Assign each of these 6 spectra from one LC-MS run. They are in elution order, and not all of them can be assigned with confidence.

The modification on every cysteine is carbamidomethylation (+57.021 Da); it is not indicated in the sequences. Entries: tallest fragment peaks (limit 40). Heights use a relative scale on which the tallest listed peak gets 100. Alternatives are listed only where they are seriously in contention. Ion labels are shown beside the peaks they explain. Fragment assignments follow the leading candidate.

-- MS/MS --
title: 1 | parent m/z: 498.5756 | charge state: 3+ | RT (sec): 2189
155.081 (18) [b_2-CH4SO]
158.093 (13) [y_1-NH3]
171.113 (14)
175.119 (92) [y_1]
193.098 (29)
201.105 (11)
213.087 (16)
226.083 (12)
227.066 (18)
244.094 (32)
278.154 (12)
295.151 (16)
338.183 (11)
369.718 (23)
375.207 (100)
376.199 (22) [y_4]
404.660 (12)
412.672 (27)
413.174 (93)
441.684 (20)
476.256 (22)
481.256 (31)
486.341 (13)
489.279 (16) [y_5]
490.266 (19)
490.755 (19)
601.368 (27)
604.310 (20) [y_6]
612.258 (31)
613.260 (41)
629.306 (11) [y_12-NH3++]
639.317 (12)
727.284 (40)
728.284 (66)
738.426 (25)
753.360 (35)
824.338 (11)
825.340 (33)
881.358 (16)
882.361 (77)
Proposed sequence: AM(+15.99)QELDGKDLGGSR via the M+1 peak
Match probability: 65%
Also possible: something else, 35%
Neutral mass: 1492.705 Da (M+1 peak)

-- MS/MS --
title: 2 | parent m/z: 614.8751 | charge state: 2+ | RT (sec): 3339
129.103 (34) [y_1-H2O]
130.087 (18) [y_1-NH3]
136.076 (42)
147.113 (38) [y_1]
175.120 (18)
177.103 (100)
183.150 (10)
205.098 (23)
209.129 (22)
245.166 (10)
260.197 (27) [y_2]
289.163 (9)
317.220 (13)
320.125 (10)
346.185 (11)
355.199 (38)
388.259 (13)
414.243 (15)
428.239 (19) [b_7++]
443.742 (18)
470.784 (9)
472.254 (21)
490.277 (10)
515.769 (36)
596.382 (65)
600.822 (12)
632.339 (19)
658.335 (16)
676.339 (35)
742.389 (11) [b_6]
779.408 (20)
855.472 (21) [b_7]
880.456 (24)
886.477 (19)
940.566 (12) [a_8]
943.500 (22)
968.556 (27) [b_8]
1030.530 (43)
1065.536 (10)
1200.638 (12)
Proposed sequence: RKDDINLLLK via the M+1 peak
Match probability: 80%
Also possible: something else, 20%
Neutral mass: 1227.736 Da (M+1 peak)

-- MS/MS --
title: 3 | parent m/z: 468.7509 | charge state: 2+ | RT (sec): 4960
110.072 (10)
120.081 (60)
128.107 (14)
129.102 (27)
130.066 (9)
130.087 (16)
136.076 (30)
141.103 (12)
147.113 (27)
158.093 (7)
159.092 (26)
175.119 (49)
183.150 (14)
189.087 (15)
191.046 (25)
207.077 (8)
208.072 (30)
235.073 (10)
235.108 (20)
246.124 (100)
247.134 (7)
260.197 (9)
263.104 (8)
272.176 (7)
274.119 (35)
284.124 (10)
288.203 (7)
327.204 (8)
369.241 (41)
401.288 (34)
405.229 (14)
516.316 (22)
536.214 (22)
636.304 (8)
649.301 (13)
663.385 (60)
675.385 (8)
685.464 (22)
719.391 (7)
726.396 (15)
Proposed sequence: unassigned
Neutral mass: 935.487 Da

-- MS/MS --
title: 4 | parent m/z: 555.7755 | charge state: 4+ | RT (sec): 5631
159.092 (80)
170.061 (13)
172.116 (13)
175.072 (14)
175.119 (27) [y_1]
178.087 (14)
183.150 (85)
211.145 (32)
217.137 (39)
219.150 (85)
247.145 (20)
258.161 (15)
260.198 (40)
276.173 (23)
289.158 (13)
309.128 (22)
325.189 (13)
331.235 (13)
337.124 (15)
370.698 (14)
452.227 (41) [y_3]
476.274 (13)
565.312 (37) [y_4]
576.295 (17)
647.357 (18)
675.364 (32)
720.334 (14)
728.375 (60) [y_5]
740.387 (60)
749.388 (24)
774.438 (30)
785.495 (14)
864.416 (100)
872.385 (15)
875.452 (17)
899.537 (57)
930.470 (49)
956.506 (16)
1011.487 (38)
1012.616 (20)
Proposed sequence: TNAVLNSYLNICEYIYNR
Match probability: 90%
Also possible: none found
Formula: C98H150N26O31S
Intensity explained: 13%
Neutral mass: 2219.073 Da

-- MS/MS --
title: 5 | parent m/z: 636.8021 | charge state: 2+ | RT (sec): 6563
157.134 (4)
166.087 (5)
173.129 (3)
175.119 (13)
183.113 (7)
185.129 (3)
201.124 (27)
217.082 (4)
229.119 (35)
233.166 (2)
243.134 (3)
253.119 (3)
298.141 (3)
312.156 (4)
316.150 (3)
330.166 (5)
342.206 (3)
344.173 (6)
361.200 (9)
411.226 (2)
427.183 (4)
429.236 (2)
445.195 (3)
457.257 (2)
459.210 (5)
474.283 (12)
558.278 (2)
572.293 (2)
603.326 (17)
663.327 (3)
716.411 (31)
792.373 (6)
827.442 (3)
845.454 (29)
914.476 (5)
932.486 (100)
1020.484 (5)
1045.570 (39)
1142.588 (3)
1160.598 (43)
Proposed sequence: none found
Neutral mass: 1271.590 Da

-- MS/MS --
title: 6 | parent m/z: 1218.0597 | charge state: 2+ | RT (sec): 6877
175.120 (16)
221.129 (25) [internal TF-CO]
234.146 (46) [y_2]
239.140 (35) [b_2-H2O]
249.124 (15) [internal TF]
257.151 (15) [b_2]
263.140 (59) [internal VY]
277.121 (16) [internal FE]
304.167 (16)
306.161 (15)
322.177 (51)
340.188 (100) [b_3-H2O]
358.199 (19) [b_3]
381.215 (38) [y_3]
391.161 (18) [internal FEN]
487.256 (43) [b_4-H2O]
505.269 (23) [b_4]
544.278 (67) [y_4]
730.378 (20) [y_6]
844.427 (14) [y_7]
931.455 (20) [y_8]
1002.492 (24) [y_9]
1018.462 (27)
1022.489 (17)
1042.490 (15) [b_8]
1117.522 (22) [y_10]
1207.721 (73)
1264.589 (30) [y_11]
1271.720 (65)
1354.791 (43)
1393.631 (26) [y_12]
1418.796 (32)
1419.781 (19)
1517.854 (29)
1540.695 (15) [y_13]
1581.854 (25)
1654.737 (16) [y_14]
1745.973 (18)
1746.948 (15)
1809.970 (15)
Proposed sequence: (+42.01)-LTTFFENFEFDASNSVYFSK
Match probability: 90%
Also possible: none found
Formula: C115H155N23O36
Intensity explained: 60%
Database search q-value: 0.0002
Neutral mass: 2434.105 Da

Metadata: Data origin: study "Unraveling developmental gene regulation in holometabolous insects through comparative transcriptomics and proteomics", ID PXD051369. The sample originates from Bombyx mori. Enzyme: trypsin. Peptides were fragmented with HCD and the spectra were recorded on Orbitrap Exploris 480.